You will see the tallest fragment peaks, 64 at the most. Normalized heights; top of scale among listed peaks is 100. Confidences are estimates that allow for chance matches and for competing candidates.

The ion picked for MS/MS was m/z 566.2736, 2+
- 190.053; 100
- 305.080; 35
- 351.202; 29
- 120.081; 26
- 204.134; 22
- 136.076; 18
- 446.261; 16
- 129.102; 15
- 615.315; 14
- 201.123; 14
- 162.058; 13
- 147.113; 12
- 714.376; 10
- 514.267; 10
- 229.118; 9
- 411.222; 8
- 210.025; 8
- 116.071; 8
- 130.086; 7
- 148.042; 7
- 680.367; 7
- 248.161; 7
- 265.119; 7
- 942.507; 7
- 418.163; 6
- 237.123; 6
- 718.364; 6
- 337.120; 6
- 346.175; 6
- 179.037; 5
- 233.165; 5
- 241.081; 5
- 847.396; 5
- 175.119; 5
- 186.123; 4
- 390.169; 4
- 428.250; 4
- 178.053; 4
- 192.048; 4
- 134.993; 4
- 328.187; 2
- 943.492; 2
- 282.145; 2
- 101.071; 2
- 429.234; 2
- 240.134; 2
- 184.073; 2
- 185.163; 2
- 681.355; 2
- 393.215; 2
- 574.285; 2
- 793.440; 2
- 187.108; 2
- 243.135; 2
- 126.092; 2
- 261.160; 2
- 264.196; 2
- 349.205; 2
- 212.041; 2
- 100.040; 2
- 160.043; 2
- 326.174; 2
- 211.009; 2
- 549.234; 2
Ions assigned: {"120.081": "immonium F", "129.102": "y1-H2O", "130.086": "y1-NH3", "136.076": "immonium Y", "147.113": "y1", "162.058": "a1", "186.123": "y2-H2O", "187.108": "y2-NH3", "190.053": "b1", "201.123": "int. VT", "204.134": "y2", "229.118": "int. DL", "237.123": "int. TY-CO", "241.081": "b2-CH4SO", "265.119": "int. TY", "305.080": "b2", "328.187": "int. DLV", "351.202": "y3", "390.169": "a3", "418.163": "b3", "429.234": "int. DLVT", "514.267": "y4", "615.315": "y5", "714.376": "y6"}
Rank 1: [Acetyl]-M[Oxidation]DLVTYFGK - 0.99
Mods: acetylation on the N-terminus and oxidation on M1
Formula: C52H78N10O16S
Precursor error: +0.7 ppm
Matched intensity: 70%
Cleavages seen: 8 of 8
Protein: 2',3'-cyclic-nucleotide 3'-phosphodiesterase (CNP, P09543)
Protein's organism: Homo sapiens
Neutral mass: 1130.533 Da
Residues whose order the peaks leave open: none

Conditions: organism=Homo sapiens. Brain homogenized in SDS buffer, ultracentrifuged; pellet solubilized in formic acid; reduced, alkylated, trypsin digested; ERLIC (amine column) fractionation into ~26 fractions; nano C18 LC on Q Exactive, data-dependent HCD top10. The peptides come from proteins digested with trypsin. Fragmentation technique: HCD.